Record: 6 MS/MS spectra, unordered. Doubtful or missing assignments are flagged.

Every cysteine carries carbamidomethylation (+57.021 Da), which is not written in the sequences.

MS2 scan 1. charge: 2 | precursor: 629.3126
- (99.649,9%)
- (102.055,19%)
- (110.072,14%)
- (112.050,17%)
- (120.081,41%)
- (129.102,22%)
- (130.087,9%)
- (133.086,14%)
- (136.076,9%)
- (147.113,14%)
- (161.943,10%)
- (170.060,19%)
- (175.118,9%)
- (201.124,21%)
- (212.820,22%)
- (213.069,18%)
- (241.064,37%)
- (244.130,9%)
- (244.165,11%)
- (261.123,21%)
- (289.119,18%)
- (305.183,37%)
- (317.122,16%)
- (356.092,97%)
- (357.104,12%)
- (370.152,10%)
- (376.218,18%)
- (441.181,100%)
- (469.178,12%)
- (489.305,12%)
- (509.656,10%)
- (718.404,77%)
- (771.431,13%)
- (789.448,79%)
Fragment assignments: y1 +K = 147.113, y3 +GT = 305.183, y4 +A = 376.218, y5 +L = 489.305, y7 +TQ = 718.404, y8 +A = 789.448, b2 +[-17.0265]-CP = 241.064, b3 +D = 356.092, b4 +I = 469.178, y1-18 = 129.102, y1-17 = 130.087, y8-18 = 771.431, a2 = 213.069, a4 = 441.181
Ranked matches:
- [-17.0265]-CPDIATQLAGTK	99%
Calculated monoisotopic mass: 1256.6071 Da
Bonds covered: 8 of 11
Residues whose order the peaks leave open: C1-P2, T6-Q7, G10-T11

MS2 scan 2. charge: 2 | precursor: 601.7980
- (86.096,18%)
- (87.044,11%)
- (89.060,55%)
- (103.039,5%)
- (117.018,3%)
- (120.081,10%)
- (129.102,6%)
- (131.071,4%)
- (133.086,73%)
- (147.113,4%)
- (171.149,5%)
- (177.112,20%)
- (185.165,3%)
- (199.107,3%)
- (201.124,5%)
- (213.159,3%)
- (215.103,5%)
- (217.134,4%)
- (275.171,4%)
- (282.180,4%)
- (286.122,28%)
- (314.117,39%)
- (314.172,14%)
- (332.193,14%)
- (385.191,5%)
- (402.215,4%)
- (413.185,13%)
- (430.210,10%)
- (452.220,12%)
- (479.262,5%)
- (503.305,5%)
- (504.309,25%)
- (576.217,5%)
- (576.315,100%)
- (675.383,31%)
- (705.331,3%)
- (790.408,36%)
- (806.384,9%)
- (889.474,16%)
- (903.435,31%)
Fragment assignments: y1 +K = 147.113, y3 +GA = 275.171, y4 +G = 332.193, y5 +F = 479.262, y6 +P = 576.315, y7 +V = 675.383, y8 +D = 790.408, y9 +V = 889.474, b3 +[-17.0265]-CAV = 314.117, b4 +V = 413.185, y1-18 = 129.102, y2-17 = 201.124, a3 = 286.122, a4 = 385.191, internal VD = 215.103, internal VVD = 314.172, internal PFGGA = 430.210, immonium F = 120.081
Ranked matches:
- [-17.0265]-CAVVDVPFGGAK	99%
Calculated monoisotopic mass: 1201.5801 Da
Bonds covered: 8 of 11
Residues whose order the peaks leave open: C1-V3, G10-A11

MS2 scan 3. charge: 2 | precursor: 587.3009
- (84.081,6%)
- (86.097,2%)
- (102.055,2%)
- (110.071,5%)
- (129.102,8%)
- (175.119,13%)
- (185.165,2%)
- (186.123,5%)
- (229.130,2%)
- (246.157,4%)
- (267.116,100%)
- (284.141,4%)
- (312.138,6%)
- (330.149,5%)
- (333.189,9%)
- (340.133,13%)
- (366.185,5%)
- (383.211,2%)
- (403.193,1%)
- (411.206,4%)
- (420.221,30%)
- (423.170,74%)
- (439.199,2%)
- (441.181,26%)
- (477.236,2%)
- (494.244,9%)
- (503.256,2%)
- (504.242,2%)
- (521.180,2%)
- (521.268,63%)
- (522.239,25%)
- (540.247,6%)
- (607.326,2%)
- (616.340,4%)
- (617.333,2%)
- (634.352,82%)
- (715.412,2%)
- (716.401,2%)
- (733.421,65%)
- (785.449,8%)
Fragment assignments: no assignments
Ranked matches: none found

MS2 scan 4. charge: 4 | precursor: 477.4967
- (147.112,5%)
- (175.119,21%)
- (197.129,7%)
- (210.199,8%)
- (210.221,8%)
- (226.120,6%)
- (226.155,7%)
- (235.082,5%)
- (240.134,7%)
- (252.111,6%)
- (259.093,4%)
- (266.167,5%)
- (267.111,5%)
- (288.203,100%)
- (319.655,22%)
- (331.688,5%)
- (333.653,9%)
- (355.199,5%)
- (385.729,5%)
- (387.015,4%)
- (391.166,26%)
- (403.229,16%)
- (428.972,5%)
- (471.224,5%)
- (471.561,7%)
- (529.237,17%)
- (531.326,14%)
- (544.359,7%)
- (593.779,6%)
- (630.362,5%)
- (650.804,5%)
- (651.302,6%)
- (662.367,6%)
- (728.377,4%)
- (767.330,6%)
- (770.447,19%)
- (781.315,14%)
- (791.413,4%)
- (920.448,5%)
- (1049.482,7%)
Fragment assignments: no assignments
Ranked matches: unidentified

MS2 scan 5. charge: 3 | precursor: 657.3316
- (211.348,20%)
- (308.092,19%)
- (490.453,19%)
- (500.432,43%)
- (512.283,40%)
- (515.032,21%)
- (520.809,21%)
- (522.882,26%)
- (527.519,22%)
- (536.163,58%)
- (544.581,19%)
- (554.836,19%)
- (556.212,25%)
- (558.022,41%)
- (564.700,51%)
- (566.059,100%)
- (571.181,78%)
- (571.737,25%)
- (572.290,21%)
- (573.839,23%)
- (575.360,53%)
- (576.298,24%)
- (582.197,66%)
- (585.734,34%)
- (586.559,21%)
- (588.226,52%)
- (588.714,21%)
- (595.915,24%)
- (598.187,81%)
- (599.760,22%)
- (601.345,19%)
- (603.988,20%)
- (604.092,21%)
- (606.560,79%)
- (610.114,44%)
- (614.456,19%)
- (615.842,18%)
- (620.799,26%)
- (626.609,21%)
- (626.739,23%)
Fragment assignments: no assignments
Ranked matches: none found

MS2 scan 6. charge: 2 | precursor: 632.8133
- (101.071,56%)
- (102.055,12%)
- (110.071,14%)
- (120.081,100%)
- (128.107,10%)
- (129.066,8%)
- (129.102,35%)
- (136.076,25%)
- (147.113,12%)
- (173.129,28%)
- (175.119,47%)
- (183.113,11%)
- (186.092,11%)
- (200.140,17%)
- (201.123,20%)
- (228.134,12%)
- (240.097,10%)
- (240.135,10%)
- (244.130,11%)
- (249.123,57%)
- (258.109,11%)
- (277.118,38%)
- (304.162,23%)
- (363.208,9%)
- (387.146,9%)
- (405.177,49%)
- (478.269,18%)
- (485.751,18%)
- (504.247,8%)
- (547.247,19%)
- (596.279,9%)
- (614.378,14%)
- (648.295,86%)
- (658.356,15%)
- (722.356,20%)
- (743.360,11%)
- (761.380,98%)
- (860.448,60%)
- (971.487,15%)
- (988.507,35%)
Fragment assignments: no assignments
Ranked matches: unidentified

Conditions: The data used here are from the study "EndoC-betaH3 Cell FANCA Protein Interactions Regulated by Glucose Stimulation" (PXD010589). The sample was obtained from Homo sapiens.